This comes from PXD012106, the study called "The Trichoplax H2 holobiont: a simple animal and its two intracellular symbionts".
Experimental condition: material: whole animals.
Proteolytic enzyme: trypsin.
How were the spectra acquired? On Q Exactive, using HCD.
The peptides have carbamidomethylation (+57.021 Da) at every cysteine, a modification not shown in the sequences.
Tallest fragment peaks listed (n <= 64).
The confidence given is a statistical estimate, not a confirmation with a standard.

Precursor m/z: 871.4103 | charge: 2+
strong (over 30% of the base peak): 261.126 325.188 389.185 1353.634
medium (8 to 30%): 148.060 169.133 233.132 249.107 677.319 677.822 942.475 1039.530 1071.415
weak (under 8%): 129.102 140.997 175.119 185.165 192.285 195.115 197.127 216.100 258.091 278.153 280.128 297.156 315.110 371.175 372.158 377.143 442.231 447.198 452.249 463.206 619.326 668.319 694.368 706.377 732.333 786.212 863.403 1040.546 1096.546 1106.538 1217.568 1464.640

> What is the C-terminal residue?
Residue: glutamate (E).

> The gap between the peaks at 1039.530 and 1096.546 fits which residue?
The interval measures 57.016 and matches glycine (G), residue mass 57.021.

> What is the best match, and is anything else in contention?
- M[Oxidation]LQPCGPPPEKLETE	almost certain, 99%

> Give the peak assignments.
{"y(1)": 148.06, "b(2)-CH4SO": 197.13, "a(2)": 233.13, "y(2)": 249.11, "PC internal": 258.09, "b(2)": 261.13, "PCG internal": 315.11, "b(3)-CH4SO": 325.19, "b(3)-H2O": 371.18, "b(3)-NH3": 372.16, "b(3)": 389.19, "PPEK internal": 452.25, "y(5)": 619.33, "y(12)-H2O 2+": 668.32, "y(12) 2+": 677.32, "y(12) 2+ isotope": 677.82, "y(13)-H2O 2+": 732.33, "y(8)": 942.48, "y(9)": 1039.53, "y(10)": 1096.55, "y(12)": 1353.63}

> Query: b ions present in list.
b2 and b3.

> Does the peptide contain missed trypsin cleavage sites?
Count: 1. Location: after K11.

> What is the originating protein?
Splicing factor 3B subunit 5 (TRIADDRAFT_20490, B3RPW7, Trichoplax adhaerens), residues 70 to 84.